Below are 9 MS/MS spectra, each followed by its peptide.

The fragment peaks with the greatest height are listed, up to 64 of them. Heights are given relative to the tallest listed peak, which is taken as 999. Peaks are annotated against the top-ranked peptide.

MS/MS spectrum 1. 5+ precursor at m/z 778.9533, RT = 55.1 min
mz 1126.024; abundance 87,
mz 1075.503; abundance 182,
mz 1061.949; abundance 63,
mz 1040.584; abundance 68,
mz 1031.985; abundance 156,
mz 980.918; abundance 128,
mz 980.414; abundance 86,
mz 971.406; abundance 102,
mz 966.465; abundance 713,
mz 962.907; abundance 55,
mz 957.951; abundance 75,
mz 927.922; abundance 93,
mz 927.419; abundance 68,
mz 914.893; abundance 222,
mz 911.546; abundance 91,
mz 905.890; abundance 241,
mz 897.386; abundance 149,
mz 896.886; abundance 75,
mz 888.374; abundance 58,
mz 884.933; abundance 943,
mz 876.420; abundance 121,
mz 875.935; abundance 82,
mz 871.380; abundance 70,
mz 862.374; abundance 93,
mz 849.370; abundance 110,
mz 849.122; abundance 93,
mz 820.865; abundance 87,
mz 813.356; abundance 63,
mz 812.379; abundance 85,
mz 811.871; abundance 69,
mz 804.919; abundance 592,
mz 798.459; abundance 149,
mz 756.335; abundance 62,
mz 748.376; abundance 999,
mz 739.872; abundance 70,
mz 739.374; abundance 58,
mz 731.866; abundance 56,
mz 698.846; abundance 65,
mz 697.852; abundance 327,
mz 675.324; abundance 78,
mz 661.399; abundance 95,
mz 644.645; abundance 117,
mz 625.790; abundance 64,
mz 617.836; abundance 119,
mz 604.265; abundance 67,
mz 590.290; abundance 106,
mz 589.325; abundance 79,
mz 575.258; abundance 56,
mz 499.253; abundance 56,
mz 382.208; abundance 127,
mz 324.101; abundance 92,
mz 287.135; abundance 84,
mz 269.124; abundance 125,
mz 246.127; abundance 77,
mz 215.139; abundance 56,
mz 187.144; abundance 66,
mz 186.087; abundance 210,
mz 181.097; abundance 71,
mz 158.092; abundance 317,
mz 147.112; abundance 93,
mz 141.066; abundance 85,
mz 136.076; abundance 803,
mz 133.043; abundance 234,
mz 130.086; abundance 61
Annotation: y13++ (748.38); y15++ (884.93); Imm-Y (136.08); y16++ (966.47); y14++ (804.92); y12++ (697.85); a2 (158.09); b17-H2O++ (905.89); Imm-C(cam) (133.04); b17++ (914.89); b2 (186.09); y18++ (1075.50); y17++ (1031.99); y7 (798.46); b18++ 13C (980.92); b4-H2O (382.21); b3-H2O (269.12); y15-NH3++ (876.42); y11++ (617.84); y16+++ (644.65); y15+++ (590.29); b18-H2O++ (971.41); y6 (661.40); b16-H2O++ (862.37); y1 (147.11); int. YC[Carbamidomethyl] (324.10); y8 (911.55); y19++ (1126.02); b18++ (980.41); b3 (287.14); y15-H2O++ (875.94); y10++ (589.33); y16-NH3++ (957.95); b16++ (871.38); y13-H2O++ 13C (739.87); y9 (1040.58); int. TI-CO (187.14); b19++ (1061.95); b14++ (756.34); y1-NH3 (130.09); y13-H2O++ (739.37); int. TI (215.14); y13+++ (499.25)
Shortlist:
* NATIVHTDDKDADDETSMYC[Carbamidomethyl]ITC[Carbamidomethyl]GHEIHSRTAVK (secure)

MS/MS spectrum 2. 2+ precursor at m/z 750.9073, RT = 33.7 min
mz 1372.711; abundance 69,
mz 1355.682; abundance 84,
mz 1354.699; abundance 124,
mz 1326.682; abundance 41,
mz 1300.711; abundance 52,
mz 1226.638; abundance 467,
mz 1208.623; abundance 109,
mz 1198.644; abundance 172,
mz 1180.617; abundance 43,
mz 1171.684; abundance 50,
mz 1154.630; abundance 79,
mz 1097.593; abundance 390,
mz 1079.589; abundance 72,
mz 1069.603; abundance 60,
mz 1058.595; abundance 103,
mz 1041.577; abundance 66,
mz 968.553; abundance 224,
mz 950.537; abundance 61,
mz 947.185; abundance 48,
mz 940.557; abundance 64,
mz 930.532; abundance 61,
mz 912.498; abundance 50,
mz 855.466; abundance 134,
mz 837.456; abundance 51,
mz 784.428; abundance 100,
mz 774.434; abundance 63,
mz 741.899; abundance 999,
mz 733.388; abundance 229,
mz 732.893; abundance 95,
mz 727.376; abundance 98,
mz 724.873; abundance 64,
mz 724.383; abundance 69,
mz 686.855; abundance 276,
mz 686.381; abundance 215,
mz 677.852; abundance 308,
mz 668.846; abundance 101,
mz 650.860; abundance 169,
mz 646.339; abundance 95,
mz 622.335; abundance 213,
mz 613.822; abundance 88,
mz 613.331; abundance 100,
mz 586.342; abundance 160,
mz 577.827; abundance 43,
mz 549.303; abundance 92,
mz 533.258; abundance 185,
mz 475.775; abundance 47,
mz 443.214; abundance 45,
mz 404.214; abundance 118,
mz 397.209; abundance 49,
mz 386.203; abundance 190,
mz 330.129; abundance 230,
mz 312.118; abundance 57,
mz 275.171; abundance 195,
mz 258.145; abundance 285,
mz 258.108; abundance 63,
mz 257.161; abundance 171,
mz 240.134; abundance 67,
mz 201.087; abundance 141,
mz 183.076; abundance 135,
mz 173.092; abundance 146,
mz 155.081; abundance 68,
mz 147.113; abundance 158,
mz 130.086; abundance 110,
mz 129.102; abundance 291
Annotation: prec-H2O++ (741.90); b10 (1226.64); b9 (1097.59); b11++ (677.85); y1-H2O (129.10); y2-NH3 (258.15); b3 (330.13); b8 (968.55); y11++ (686.38); y2 (275.17); y3-H2O (386.20); y4 (533.26); a10 (1198.64); y2-H2O (257.16); y10++ (650.86); y9++ (586.34); y1 (147.11); a2 (173.09); b2 (201.09); b2-H2O (183.08); b7 (855.47); b11 (1354.70); y3 (404.21); y1-NH3 (130.09); b10-H2O (1208.62); y8 (1058.60); b11-H2O++ (668.85); b6 (727.38); y5 (646.34); b9++ (549.30); b10++ (613.82); b9-H2O (1079.59); y8-NH3 (1041.58); a8 (940.56); int. EQ (258.11); y6 (774.43); b8-H2O (950.54); y7 (930.53); a9 (1069.60); b3-H2O (312.12); y10 (1300.71); b7-H2O (837.46); y9 (1171.68); b8-H2O++ (475.78); b4 (443.21); y9-NH3++ (577.83)
Shortlist:
* EAEIQRKLEEQK (secure)

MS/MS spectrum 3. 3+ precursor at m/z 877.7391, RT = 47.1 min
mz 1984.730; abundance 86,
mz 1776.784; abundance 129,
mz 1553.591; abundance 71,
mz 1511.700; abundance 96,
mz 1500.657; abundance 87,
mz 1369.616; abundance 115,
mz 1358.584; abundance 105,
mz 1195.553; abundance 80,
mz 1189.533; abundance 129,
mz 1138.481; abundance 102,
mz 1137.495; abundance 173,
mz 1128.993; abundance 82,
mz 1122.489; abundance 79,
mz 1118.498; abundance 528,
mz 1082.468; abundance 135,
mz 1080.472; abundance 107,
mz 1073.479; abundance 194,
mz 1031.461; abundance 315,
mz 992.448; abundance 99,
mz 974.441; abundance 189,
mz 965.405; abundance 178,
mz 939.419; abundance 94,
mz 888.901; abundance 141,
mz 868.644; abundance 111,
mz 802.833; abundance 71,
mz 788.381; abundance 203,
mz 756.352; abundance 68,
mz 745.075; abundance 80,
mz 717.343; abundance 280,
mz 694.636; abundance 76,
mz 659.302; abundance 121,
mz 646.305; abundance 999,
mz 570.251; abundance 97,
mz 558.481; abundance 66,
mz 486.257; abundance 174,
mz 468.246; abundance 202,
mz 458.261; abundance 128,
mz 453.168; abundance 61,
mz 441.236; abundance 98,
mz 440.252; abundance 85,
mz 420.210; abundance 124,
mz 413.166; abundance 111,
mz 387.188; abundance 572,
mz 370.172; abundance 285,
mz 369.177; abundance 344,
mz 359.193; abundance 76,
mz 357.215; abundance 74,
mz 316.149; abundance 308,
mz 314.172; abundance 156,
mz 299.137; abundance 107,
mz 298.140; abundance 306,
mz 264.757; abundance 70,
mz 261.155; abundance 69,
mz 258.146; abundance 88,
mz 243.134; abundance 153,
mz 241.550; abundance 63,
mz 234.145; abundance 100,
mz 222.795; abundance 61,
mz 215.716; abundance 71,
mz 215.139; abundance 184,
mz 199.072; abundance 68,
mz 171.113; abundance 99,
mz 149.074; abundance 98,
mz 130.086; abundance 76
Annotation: y6 (646.31); b4 (387.19); y12 (1118.50); b4-H2O (369.18); y11 (1031.46); b3 (316.15); b3-H2O (298.14); int. PSNA (370.17); y7 (717.34); y8 (788.38); b5-H2O (468.25); y24++ (1073.48); y10 (974.44); b5 (486.26); y20++ (888.90); y20 (1776.78); y13 (1189.53); a5 (458.26); y4 (420.21); int. PEGE (413.17); int. PSN (299.14); y2 (234.15); int. VA (171.11); int. SVA (258.15); a4 (359.19); y1-NH3 (130.09); int. SVAV (357.22); b2-H2O (199.07)
Shortlist:
* ESVAVPSNAPGSSSATASGGEAAPEGESK (probable)

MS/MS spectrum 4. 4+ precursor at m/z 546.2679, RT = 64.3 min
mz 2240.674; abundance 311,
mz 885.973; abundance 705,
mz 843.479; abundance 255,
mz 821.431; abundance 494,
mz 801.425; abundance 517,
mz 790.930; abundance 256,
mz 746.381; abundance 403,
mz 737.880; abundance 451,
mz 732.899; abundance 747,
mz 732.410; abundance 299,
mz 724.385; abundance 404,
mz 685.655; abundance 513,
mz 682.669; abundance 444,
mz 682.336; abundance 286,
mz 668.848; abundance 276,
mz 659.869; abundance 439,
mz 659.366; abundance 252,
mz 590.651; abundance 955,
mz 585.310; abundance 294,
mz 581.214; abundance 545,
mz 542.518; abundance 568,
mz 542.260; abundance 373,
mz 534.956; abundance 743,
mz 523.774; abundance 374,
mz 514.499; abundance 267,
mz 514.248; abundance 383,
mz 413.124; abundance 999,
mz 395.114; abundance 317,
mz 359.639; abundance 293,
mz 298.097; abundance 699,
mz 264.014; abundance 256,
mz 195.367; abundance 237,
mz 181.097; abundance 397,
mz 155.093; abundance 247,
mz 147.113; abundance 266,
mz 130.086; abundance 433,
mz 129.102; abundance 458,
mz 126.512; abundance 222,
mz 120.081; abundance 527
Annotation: b3 (413.12); y14+++ (590.65); y11++ (732.90); b2 (298.10); b5 (581.21); Imm-F (120.08); y12++ (801.43); y1-H2O (129.10); y16+++ 13C (682.67); y1-NH3 (130.09); y11-NH3++ (724.39); b3-H2O (395.11); b6++ (359.64); y16+++ (682.34); y1 (147.11); y10++ (659.37)
Shortlist:
* HC[Carbamidomethyl]DPAHFGQRWRTLLC[Carbamidomethyl]K (probable)

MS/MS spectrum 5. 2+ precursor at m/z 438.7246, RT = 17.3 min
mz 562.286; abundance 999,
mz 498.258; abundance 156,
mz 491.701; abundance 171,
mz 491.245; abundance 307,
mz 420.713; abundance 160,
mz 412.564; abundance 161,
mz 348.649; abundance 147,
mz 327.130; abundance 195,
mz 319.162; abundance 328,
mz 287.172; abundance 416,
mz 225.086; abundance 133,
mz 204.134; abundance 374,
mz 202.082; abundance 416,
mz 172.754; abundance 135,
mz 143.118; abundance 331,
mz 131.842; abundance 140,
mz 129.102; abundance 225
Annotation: y6 (562.29); b3 (202.08); y2 (204.13); y3 (319.16); y5 (491.25); y1-H2O (129.10)
Shortlist:
* SGGIATADGK (secure)

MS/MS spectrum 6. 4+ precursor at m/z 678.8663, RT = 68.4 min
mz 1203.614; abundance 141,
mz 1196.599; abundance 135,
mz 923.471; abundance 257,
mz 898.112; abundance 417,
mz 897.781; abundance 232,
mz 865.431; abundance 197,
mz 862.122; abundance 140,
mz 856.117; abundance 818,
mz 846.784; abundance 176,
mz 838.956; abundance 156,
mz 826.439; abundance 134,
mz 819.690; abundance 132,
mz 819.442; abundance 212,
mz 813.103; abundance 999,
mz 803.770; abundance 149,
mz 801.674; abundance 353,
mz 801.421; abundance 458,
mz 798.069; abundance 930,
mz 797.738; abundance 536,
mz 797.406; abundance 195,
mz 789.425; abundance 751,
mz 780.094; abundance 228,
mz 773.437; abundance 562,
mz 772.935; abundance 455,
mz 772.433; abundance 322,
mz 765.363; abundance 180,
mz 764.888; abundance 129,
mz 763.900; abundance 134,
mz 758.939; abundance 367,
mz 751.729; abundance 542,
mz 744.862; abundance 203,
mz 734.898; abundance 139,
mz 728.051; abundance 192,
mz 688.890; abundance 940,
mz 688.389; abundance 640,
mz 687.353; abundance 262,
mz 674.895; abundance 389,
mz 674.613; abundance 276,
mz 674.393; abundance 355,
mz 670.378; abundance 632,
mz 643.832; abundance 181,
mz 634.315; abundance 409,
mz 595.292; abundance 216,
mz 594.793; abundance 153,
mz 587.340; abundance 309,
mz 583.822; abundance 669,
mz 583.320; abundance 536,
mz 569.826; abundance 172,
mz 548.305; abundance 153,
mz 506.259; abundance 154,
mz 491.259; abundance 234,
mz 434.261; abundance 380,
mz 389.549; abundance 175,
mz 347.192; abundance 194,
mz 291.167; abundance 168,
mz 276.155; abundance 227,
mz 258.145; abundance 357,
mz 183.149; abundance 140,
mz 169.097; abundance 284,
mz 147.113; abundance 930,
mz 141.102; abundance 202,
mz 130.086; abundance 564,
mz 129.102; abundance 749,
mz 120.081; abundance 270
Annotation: b22+++ (813.10); y1 (147.11); b23+++ (856.12); b21+++ (789.43); y1-H2O (129.10); b11++ (670.38); y1-NH3 (130.09); b20+++ (751.73); b7++ (434.26); y2-H2O (258.15); prec-NH3++++ (674.61); Imm-F (120.08); y13++ (687.35); y17++ (923.47); y2 (276.16); y14++ (744.86); y3 (347.19); b19+++ (728.05); b12++ (734.90)
Shortlist:
* IRREAIQPFIDEGQTERAAALAEK (probable)

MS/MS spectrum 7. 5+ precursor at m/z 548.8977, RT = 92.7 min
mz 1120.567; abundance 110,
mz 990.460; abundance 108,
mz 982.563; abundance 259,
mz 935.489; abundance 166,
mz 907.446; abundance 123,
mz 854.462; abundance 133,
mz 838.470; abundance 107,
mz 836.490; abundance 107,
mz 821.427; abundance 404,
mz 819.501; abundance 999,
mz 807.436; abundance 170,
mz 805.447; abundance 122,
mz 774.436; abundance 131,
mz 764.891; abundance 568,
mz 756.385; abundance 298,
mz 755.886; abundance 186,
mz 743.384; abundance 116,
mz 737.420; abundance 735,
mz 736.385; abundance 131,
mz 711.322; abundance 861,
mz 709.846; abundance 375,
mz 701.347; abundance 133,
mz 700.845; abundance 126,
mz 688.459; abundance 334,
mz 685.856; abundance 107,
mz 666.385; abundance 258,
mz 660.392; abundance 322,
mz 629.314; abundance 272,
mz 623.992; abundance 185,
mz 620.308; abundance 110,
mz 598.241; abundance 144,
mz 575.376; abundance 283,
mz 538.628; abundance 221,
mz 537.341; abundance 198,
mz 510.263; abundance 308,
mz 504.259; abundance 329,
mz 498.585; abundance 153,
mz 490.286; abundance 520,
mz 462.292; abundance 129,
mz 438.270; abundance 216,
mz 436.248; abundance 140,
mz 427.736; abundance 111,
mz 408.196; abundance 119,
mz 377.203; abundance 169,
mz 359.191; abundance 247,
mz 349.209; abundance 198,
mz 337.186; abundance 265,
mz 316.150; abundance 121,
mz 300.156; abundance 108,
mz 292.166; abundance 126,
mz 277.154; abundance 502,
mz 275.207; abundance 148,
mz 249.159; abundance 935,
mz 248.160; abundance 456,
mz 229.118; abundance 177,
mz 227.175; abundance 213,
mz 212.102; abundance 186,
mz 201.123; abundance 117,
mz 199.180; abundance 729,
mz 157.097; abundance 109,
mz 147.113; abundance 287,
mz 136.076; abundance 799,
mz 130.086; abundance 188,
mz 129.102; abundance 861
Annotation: y1-H2O (129.10); b14++ (764.89); y4 (490.29); y2 (248.16); b15++ (821.43); y6 (660.39); b14+++ (510.26); b14-NH3++ (756.39); y1 (147.11); b11++ (629.31); y3-H2O (359.19); y1-NH3 (130.09); b14-H2O++ (755.89); b17+++ (623.99); y3 (377.20); b17++ (935.49); y8++ (436.25); y8-NH3 (854.46); b13++ (736.39); y7 (774.44); y8-NH3++ (427.74); b11-H2O++ (620.31); b10 (1120.57); int. AEV (300.16); b12++ (685.86)
Shortlist:
* KPDLHTAEVEHLTGILDPNGLIETK (secure)

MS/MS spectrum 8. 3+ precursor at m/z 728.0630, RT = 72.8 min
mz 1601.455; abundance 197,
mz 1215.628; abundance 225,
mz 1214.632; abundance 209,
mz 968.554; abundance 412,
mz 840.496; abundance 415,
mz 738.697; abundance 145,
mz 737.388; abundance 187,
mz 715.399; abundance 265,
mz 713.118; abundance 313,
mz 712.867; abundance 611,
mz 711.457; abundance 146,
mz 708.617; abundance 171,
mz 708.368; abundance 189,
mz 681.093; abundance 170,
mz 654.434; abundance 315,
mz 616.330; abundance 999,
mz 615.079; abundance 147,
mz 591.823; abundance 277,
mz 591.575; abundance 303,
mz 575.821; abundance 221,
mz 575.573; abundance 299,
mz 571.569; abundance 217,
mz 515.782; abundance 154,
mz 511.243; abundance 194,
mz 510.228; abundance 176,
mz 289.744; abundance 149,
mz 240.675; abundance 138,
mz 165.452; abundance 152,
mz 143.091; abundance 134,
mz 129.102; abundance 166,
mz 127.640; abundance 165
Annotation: y6 (616.33); b8 (840.50); b9 (968.55); b6 (654.43); y7 (715.40); y12 13C (1215.63); y12 (1214.63); y1-H2O (129.10); b7 (711.46)
Shortlist:
* ITRGLIGEQPDSSLVPVADSK (probable)

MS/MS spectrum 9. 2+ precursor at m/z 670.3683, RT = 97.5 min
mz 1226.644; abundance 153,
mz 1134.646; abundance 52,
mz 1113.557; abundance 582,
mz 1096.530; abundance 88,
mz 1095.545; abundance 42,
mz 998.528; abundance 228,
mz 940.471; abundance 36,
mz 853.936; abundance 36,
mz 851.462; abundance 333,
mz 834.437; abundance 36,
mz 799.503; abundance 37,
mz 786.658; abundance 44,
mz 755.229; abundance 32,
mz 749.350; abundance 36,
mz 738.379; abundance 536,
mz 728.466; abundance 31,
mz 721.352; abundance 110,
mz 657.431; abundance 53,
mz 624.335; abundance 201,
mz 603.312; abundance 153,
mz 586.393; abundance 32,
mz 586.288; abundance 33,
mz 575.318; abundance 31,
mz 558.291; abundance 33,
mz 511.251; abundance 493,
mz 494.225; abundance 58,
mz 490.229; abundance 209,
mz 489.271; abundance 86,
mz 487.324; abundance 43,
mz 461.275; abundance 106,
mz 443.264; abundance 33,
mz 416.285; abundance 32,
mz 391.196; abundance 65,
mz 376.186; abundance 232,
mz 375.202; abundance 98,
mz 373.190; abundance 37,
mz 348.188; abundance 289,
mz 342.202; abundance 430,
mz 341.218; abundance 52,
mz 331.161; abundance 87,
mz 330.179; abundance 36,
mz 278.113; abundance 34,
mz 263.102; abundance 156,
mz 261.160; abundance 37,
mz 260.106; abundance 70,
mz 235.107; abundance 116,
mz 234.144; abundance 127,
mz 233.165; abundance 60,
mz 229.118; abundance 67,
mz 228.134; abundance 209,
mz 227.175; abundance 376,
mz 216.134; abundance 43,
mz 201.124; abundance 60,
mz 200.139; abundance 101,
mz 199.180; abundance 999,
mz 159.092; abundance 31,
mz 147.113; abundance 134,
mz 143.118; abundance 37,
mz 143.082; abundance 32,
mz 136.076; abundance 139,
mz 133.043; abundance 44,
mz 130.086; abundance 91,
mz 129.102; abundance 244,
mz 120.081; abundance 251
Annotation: a2 (199.18); y9 (1113.56); y6 (738.38); y4 (511.25); b3 (342.20); b2 (227.18); y7 (851.46); y3 (348.19); Imm-F (120.08); y1-H2O (129.10); int. LDF (376.19); y8 (998.53); int. IN (228.13); int. DFIN (490.23); y5 (624.34); int. DF (263.10); y10 (1226.64); Imm-Y (136.08); y1 (147.11); y2 (234.14); int. DF-CO (235.11); y6-NH3 (721.35); a4 (461.28); int. IN-CO (200.14); int. FIN (375.20); y1-NH3 (130.09); y9-NH3 (1096.53); y3-NH3 (331.16); b4 (489.27); int. LD (229.12); int. NIY (391.20); int. LD-CO (201.12); int. FI-CO (233.17); y4-NH3 (494.23); int. INI (341.22); y2-H2O (216.13); y9-H2O (1095.55); int. FI (261.16); y3-H2O (330.18); y7-NH3 (834.44); int. YN (278.11)
Shortlist:
* ILDFINIYNSK (secure)

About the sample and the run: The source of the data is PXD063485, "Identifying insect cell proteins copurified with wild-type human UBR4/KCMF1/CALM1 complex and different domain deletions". Sample source (organism): Trichoplusia ni. Conditions of this sample: strain: High Five cells; material: purified recombinant human UBR4/KCMF1/CALM1 complex with copurified insect proteins; extract: HisTrap affinity and size-exclusion purification. The protease used was trypsin. Fragmentation: HCD; instrument: Orbitrap Exploris 480.